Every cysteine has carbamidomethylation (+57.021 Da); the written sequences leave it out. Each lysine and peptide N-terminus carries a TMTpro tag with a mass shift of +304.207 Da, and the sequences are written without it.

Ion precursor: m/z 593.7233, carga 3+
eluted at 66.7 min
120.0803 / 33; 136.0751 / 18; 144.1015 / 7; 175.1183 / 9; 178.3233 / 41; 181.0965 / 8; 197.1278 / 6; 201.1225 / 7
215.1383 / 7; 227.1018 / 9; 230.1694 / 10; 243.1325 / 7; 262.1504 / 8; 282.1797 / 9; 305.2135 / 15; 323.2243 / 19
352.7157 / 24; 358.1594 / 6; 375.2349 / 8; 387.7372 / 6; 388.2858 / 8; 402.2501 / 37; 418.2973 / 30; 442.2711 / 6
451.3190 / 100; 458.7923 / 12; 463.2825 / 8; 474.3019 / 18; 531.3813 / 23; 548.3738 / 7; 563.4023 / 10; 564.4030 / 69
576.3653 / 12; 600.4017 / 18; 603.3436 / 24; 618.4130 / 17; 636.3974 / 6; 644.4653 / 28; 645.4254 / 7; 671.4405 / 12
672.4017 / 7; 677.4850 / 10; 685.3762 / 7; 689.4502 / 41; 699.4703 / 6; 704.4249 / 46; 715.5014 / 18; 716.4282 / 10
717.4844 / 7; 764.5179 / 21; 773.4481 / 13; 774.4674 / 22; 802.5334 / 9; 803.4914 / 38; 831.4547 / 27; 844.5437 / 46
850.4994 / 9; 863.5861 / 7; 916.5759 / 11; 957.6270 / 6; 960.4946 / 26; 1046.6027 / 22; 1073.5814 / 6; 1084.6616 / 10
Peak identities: y1 at 451.3190 | y2 at 564.4030 | y3 at 677.4850 | y4 at 764.5179 | y5 at 863.5861 | b2 at 463.2825 | b3 at 576.3653 | b4 at 704.4249 | b5 at 803.4914 | b6 at 916.5759 | b8-H2O at 1084.6616 | a3 at 548.3738 | cleaved tag at 305.2135
Likeliest peptide: SALQVLVSILK - firm, 99%
Modified residues: only the fixed ones; Chemical formula: C70[13C]14H149N15[15N]4O21; Explained intensity: 31%; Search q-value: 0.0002; Taxon: Homo sapiens; Precursor neutral mass: 1778.148 Da; Order not fixed by the main ion series: S1-A2

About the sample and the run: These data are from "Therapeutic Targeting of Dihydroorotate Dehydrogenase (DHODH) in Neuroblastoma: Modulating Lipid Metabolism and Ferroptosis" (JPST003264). Organism(s): Homo sapiens. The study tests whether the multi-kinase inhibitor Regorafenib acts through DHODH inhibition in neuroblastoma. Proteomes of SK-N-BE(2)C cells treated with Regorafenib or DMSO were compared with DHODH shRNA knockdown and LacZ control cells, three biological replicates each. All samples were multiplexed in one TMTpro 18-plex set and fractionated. Conditions of this sample: strain: SK-N-BE(2)C; material: cells; medium: DMEM with 10% fetal bovine serum; mixed conditions: Regorafenib vs DMSO vehicle, DHODH shRNA knockdown vs LacZ control; fraction: fraction 7. Peptides were generated by digestion with trypsin. Measured on Orbitrap Fusion Lumos (HCD).